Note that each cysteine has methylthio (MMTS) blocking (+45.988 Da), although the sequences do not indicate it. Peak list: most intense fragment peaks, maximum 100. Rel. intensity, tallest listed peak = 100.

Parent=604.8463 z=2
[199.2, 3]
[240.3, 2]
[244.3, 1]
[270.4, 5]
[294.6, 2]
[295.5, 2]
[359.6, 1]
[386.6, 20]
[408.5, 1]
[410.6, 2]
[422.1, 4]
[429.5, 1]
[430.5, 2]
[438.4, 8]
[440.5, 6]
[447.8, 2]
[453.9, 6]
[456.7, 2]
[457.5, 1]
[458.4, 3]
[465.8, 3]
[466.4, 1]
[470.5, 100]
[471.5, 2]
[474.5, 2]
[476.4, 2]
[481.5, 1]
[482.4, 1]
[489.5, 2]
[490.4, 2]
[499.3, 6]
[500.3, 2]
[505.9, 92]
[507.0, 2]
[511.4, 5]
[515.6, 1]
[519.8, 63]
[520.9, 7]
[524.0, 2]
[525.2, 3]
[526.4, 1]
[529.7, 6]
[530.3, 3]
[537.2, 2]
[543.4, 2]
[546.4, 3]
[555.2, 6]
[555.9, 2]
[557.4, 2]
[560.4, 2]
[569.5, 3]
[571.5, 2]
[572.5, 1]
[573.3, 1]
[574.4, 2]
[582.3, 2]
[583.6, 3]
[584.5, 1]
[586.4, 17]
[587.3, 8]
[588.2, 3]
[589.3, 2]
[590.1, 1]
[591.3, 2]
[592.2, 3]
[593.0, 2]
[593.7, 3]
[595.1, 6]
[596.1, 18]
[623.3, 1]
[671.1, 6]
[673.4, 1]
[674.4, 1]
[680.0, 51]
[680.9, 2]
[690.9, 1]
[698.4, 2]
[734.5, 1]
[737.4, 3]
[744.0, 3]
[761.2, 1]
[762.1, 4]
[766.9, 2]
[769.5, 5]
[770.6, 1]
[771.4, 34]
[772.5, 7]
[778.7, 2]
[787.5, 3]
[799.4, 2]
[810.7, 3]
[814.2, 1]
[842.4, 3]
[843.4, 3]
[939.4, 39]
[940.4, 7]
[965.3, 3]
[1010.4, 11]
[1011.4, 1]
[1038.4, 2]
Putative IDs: {"VVAPAPYAPAPR": "probable, 90%"}
Modifications: none
Calculated mass: 1207.6713 Da
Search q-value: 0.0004
From protein: Cuticle protein (BEMITA_LOCUS4200, A0A9P0C7I8)
Protein positions: 184-195
Neutral mass: 1207.678 Da
Order taken from the database: P6-Y7, P9-R12
Fragment matches:
470.5	y9++
505.9	y10++
939.4	y9
771.4	y7
386.6	y7++
596.1	parent-H2O++
1010.4	y10
438.4	b5
772.5	y7 13C
940.4	y9 13C
440.5	y4
511.4	y5
270.4	b3
769.5	b8
199.2	b2
842.4	y8
698.4	b7
1011.4	y10 13C
770.6	b8 13C

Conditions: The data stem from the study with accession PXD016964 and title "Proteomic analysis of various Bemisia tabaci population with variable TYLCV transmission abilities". Sample: Bemisia tabaci. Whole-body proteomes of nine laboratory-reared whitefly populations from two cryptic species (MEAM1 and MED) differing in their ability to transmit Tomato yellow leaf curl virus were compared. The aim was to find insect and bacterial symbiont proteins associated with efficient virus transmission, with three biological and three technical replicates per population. Sample conditions: material: whole adult insects; medium: cotton seedlings. Digestion protease: trypsin. Data acquired on LTQ Orbitrap Velos. Fragment tolerance: 0.5 m/z.